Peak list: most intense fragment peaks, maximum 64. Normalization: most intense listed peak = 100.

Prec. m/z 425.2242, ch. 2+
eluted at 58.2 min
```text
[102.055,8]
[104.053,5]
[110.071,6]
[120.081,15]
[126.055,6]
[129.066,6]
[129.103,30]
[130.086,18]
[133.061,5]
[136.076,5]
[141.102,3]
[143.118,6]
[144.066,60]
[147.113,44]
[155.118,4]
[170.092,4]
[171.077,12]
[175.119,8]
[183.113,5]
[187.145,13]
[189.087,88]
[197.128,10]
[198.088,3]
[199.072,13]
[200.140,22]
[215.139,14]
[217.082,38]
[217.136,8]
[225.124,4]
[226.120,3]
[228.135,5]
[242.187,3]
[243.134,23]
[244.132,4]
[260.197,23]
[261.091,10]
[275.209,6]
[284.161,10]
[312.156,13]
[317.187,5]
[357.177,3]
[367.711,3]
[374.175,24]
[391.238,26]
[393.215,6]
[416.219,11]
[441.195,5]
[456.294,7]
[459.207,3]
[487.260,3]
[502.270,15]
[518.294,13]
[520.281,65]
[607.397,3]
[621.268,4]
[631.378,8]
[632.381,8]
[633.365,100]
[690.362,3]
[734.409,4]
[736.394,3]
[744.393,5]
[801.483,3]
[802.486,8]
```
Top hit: DTLEMIK
Chance of being right: 99%
Modified residues: none; Molecular formula: C36H64N8O13S; Calculated mass: 848.4314 Da; Precursor error: +2.9 ppm; Explained intensity: 69%; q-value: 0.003; Measured neutral mass: 848.434 Da; Order taken from the database: none
Fragment ions: 102.06 immonium E; 104.05 immonium M; 129.10 y1-H2O+; 130.09 y1-NH3+; 147.11 y1+; 187.15 int. TL-CO; 189.09 a2+; 197.13 int. TL-H2O; 199.07 b2-H2O+; 215.14 int. TL; 217.08 b2+; 225.12 int. LE-H2O; 242.19 y2-H2O+; 243.13 int. LE; 260.20 y2+; 261.09 int. EM; 312.16 b3-H2O+; 317.19 y5++; 367.71 y6++; 374.18 int. LEM; 391.24 y3+; 416.22 prec-H2O++; 441.20 b4-H2O+; 459.21 b4+; 487.26 int. LEMI; 502.27 y4-H2O+; 520.28 y4+; 633.37 y5+; 734.41 y6+

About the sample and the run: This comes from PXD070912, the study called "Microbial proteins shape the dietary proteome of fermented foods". Sample details: material: tempeh; extract: SDS lysate, S-Trap tryptic peptides. Cleaved with trypsin. Measured on Orbitrap Exploris 480 (HCD).